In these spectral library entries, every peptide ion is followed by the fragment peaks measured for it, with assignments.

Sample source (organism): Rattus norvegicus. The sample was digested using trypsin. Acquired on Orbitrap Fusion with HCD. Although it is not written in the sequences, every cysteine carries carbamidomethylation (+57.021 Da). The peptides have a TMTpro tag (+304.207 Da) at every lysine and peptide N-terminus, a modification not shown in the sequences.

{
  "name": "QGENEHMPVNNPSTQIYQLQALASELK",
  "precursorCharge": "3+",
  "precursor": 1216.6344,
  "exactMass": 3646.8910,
  "mass": [451.32,1130.52,999.48,780.48,851.52,500.24,564.40,862.42,777.87,964.60,1035.64,565.76,975.96,693.45,984.46,230.17,433.27,971.48,173.50,305.21,1163.70,425.21,975.46,414.20,619.34,1102.53,733.38,486.25,1187.07,527.28,1036.10,233.18,1041.01,911.43,292.13,990.60,388.29,311.17,405.21,720.85,1555.73,1554.73,1146.67,197.13,902.42,861.41,396.19,169.13,418.30,663.82,1276.78,242.15,1567.90,1186.57,434.26,920.44,408.19,313.19,755.36,970.97,1440.69,966.95,834.43,951.49],
  "h": [100.0,81.1,80.9,71.6,71.6,63.9,62.6,48.2,37.9,36.8,35.2,33.4,32.3,29.3,28.6,26.7,22.9,22.8,22.5,20.8,19.2,19.1,18.4,18.3,18.1,17.4,16.9,16.3,15.4,13.9,13.8,13.1,13.1,12.5,11.9,11.7,11.7,11.6,11.5,11.5,11.4,10.2,9.7,9.3,8.9,8.9,8.7,8.7,8.6,8.6,8.0,7.9,7.5,7.4,7.4,7.4,7.3,7.2,7.1,7.0,7.0,7.0,6.9,6.6],
  "label": ["y1","b7","b6","y4","y5","b6^2+","y2","b5","b11^2+","y6","y7","b7^2+","b15-NH3^2+","y3","b15^2+","","b1","a6","","tag ion","y8","int PVNN","b15-H2O^2+","int PSTQ","b3","a7","b4","","b18^2+ M+1","int PSTQI","","","b16^2+","b14-H2O^2+","int YQ","","","int PVN","int QIY","b10^2+","b11 M+1","b11","y8-NH3","int PV","","","","int PV-CO","","b9^2+","y9","int QI","y11","b18^2+","","b14^2+","","int LQA","","","b10","","a5",""]
}
ID confidence: confident, 99%

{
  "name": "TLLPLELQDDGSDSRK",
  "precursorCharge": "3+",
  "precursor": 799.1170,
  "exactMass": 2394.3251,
  "mass": [451.32,632.43,173.50,305.21,519.35,230.17,477.27,347.73,406.26,404.28,882.96,694.45,534.78,1437.83,233.18,1764.91,1442.84,388.29,418.30,882.46,175.12,953.53,906.50,1441.84,340.19,722.47,642.38,533.32,579.38,763.42,1436.83,1763.91,1120.11,475.32,376.29,390.30,329.19,876.50,651.44,1118.10,947.54,248.19,564.40,378.27,120.08,604.43,1440.83,971.61,232.18,742.44,262.15,323.23,1068.56,183.15,1129.64,501.34,136.08,1034.57,211.14,272.17,1065.65,939.50,540.33,348.26],
  "h": [100.0,88.5,59.2,55.3,53.7,45.1,44.9,43.4,40.0,30.1,29.1,28.4,26.2,25.6,25.6,23.7,23.3,22.0,20.7,20.3,20.2,20.1,19.7,18.5,18.5,17.3,17.3,16.6,16.2,16.1,15.9,14.9,14.5,14.1,13.9,13.2,13.0,12.7,12.7,12.1,12.1,11.8,11.4,11.3,11.3,10.5,10.2,10.2,10.1,9.8,9.8,9.6,9.3,9.0,8.9,8.8,8.7,8.4,8.4,8.4,8.2,8.0,7.9,7.8],
  "label": ["y1","b3","","tag ion","b2","","y6^2+","y3^2+","b1","","y13^2+ M+1","y3","y7^2+","","","y13 M+1","","","","y13^2+","","y6","","","int PLE","","","","","","","y13","","","","","","","","","","","","a1","","a3","","b6","","","","","y7","","","b2-H2O","","","","","","","",""]
}
ID confidence: confident, 99%

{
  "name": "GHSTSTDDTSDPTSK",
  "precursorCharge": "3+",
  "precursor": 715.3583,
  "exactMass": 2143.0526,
  "mass": [736.45,538.35,639.40,553.26,499.29,451.32,495.74,335.19,368.73,610.88,250.15,362.24,586.33,369.70,344.19,230.17,687.37,378.70,471.30,305.21,293.67,236.15,173.50,171.11,486.74,649.38,284.66,594.78,189.09,171.08,326.18,544.75,233.18,544.25,286.10,332.11,851.48,388.29,429.23,756.40,419.14,477.73,535.25,558.33,279.67,990.48,411.21,669.36,774.41,322.24,718.44,321.19,217.08,696.31,1105.51,199.11,420.22,705.31,312.18,704.81,635.89,659.38,667.37,603.78],
  "h": [100.0,86.2,56.2,53.4,48.7,43.9,38.2,37.1,32.3,31.7,31.3,27.9,27.9,23.6,22.7,20.4,20.2,19.3,19.2,19.2,19.1,19.0,18.7,17.7,17.4,15.8,15.3,14.6,14.2,14.1,12.7,10.9,10.4,10.2,9.9,9.9,9.8,9.7,9.4,9.3,9.3,9.2,9.2,9.2,9.1,9.0,8.8,8.7,8.7,8.4,8.3,8.3,8.1,8.1,7.9,7.5,7.2,6.9,6.9,6.9,6.7,6.5,6.3,6.3],
  "label": ["y4","y2","y3","b8^2+","b2","y1","b7^2+","b4-H2O^2+","y4^2+","","b2^2+","b1","b3","","b4^2+","","b4","b5-H2O^2+","a2","tag ion","b3^2+","","","int PT-CO","b7-H2O^2+","","b3-H2O^2+","b9-H2O^2+","int ST","int ST-H2O","","b8-H2O^2+ M+1","","b8-H2O^2+","","int TDD","y5","","b6-H2O^2+","b5-H2O","int STDD","","","a3","","b7","","b4-H2O","b5","","y4-H2O","","int TD","","b8","int PT","","b11^2+ M+1","","b11^2+","","a4","","b9^2+"]
}
ID confidence: confident, 99%